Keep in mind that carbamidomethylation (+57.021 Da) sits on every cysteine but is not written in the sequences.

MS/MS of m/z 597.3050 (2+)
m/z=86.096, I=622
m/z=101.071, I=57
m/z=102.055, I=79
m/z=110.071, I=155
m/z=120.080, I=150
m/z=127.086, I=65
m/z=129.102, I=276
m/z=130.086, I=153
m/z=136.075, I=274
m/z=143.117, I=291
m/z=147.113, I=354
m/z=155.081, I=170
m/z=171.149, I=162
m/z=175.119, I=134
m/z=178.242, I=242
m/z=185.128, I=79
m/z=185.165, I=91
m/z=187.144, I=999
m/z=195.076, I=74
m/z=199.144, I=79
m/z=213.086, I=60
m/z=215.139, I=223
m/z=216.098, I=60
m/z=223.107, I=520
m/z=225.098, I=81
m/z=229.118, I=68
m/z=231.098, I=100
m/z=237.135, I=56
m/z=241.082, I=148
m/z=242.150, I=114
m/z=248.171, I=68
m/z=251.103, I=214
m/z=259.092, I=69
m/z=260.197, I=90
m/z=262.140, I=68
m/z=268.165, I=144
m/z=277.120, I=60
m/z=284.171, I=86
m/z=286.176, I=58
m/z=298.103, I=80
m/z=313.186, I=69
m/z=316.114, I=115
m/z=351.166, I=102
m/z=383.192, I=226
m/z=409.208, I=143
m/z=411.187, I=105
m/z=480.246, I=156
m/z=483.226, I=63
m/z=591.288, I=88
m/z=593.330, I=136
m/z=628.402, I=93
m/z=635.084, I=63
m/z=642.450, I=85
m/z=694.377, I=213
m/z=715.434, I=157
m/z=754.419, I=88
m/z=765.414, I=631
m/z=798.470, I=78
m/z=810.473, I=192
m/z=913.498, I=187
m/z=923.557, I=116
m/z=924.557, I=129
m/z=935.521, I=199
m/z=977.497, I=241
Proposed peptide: EEGIATIAFDK (confidence 99%)
Modifications: none
Precursor error: -1.8 ppm
Observed mass: 1192.595 Da
Assignments:
147.113 y1
262.140 y2
409.208 y3
480.246 y4
593.330 y5
694.377 y6
765.414 y7
935.521 y9
259.092 b2
316.114 b3
129.102 y1-H2O
130.086 y1-NH3
241.082 b2-H2O
298.103 b3-H2O
411.187 b4-H2O
102.055 a1
231.098 a2
242.150 int. GIA
268.165 int. IAT-H2O
286.176 int. IAT
86.096 imm L/I
120.080 imm F

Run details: Organism of origin: Prevotella intermedia ATCC 25611 = DSM 20706. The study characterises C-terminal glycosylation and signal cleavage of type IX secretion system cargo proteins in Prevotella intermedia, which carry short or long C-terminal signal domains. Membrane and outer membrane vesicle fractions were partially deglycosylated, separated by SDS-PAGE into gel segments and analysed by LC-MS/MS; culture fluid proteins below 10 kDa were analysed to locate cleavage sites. The sample: strain: ATCC 25611; medium: brain-heart infusion and tryptic soy broth with hemin, vitamin K and cysteine; time: 24 h growth. The peptides result from digestion with trypsin. Acquisition was done on Orbitrap Fusion Lumos.